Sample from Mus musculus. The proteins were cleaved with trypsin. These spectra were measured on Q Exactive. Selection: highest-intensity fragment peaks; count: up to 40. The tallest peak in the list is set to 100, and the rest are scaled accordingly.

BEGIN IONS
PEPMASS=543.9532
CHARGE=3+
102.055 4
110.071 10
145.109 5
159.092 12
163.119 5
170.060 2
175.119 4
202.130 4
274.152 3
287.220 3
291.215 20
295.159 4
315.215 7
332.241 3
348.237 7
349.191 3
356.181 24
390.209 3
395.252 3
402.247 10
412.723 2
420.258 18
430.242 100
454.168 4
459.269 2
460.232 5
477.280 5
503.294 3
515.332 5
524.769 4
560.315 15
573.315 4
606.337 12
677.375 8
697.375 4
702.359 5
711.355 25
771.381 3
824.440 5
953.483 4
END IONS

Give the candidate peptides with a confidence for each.
[iTRAQ4plex]-LHGSGDLEAWEK[iTRAQ4plex]
How sure: confident

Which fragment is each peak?
102.06 -> E immonium, 110.07 -> H immonium, 145.11 -> whole tag, 159.09 -> W immonium, 291.22 -> y1, 295.16 -> y3-17^2, 356.18 -> b6^2, 395.25 -> b2, 402.25 -> y2-18, 412.72 -> b7^2, 420.26 -> y2, 606.34 -> y3, 677.38 -> y4, 711.36 -> b6, 824.44 -> b7, 953.48 -> b8

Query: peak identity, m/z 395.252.
Ion: b2. m/z: 395.252. Corresponds to the first 2 residues (LH), charge 1+.

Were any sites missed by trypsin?
Zero missed sites.

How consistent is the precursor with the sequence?
The calculated m/z is 543.9540, so the error is -1.5 ppm.

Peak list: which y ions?
y1, y2, y3 and y4.